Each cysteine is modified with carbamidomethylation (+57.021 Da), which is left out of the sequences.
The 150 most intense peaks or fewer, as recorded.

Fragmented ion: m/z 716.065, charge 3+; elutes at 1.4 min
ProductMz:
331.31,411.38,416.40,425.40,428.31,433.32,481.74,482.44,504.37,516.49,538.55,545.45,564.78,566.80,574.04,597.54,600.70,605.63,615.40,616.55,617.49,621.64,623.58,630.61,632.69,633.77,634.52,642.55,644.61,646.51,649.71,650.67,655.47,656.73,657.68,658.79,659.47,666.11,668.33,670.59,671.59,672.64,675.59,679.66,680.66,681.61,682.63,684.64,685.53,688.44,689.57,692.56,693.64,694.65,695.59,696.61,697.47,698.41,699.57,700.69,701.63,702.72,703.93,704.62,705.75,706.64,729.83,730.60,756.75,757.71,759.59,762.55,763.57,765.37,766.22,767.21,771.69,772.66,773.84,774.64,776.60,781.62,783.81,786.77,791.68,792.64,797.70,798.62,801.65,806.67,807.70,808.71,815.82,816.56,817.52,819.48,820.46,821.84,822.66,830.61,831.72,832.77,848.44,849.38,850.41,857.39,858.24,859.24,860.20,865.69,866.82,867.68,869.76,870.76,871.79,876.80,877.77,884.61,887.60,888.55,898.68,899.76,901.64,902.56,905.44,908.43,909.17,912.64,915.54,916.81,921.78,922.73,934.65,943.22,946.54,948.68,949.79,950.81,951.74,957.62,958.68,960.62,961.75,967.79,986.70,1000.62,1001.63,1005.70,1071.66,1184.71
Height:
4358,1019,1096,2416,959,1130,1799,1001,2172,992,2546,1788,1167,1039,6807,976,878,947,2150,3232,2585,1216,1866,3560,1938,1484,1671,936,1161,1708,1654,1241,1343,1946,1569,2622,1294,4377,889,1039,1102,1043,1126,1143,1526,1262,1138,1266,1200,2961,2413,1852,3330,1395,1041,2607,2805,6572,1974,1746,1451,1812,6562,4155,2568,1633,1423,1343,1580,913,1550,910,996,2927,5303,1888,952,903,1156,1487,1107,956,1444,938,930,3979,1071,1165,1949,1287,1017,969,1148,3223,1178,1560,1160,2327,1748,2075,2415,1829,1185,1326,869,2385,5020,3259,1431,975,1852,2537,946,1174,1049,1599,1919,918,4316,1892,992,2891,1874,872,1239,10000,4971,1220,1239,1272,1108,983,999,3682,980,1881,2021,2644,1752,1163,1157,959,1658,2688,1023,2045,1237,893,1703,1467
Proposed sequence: VLTTTSGSSANLLALTALTSPK (confident)
Modifications: none
Explained intensity: 17%
Cleavages seen: 7 of 21
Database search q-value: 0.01
Observed mass: 2145.173 Da
Cleavage: one end was not made by the enzyme
Peak annotations: y3 = 331.31, y5 = 545.45, y6 = 616.55, y8 = 830.61, y9 = 901.64, b10 = 905.44, b13++ = 623.58, b16++ = 766.22, b17++ = 801.65, b18++ = 858.24, b19++ = 908.43, b17-H2O++ = 792.64, b20-H2O++ = 943.22, y9 isotope = 902.56

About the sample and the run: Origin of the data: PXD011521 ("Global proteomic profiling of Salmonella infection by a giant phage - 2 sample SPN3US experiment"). The peptides come from proteins digested with trypsin. Measurements were performed with LTQ Orbitrap Velos as the instrument. Fragment masses are of low resolution, good to about 0.5 m/z.